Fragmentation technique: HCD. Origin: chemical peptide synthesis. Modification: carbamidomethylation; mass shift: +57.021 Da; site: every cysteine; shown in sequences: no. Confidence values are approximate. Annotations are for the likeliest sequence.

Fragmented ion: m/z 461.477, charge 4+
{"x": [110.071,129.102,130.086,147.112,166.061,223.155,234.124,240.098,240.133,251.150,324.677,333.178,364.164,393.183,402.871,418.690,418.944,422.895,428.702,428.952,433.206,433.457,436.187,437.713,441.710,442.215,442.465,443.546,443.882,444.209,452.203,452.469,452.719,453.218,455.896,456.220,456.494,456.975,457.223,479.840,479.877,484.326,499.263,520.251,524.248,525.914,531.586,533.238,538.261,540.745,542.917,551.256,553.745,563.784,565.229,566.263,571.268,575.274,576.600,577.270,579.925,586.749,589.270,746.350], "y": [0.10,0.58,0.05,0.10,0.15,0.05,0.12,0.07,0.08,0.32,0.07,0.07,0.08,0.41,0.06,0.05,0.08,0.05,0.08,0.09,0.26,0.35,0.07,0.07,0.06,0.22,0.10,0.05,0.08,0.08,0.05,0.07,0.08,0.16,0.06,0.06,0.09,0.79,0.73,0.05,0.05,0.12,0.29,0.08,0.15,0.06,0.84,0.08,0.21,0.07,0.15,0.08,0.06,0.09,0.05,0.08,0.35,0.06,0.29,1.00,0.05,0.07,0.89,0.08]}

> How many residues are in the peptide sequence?
Peptide length = 15 residues.

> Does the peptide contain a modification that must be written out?
Nope.

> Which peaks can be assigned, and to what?
147.112 = y1 | 436.187 = y3 | 565.229 = y4 | 540.745 = y8²⁺ | 589.270 = y9²⁺ | 393.183 = y9³⁺ | 746.350 = y12²⁺ | 531.586 = y13³⁺ | 577.270 = y14³⁺ | 433.206 = y14⁴⁺ | 251.150 = b2 | 538.261 = b5 | 566.263 = b14³⁺ | 129.102 = y1-H2O | 130.086 = y1-NH3 | 520.251 = b5-H2O | 324.677 = b6-H2O²⁺ | 223.155 = a2 | 456.975 = precursor-H2O⁴⁺ | 457.223 = precursor-NH3⁴⁺ | 110.071 = imm. H | 433.457 = y14⁴⁺ iso1

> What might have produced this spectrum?
IHTGEKPLKCNECEK, 99%